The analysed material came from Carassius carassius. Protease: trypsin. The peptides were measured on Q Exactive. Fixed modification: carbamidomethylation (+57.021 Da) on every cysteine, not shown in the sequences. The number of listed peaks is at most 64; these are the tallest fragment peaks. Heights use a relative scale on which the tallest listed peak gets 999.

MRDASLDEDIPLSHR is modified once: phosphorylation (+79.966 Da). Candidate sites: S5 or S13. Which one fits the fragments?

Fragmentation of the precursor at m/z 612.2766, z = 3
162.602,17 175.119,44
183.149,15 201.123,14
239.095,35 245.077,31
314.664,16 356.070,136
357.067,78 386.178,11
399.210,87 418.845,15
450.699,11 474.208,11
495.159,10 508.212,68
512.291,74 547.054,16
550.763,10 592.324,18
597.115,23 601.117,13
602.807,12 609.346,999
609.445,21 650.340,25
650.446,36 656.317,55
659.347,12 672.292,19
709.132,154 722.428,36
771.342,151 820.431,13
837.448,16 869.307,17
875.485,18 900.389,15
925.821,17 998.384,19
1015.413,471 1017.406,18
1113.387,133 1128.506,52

Answer: S5 (MRDAS[+79.9663]LDEDIPLSHR). A modification at S5 accounts for y3 at 399.210, y5 at 609.346 and b9 at 1113.387, whereas one at S13 does not.

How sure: almost certain, 99%
Fragment assignments: 175.119 y1; 399.210 y3; 512.291 y4; 609.346 y5; 722.428 y6; 837.448 y7; 474.208 b4; 869.307 b7; 998.384 b8; 1113.387 b9; 592.324 y5-NH3; 820.431 y7-NH3; 672.292 y11-H2O++; 656.317 b6-H3PO4; 771.342 b7-H3PO4; 386.178 b7-H3PO4++; 900.389 b8-H3PO4; 450.699 b8-H3PO4++; 1015.413 b9-H3PO4; 508.212 b9-H3PO4++; 1128.506 b10-H3PO4; 201.123 int(LS); 245.077 int(DE)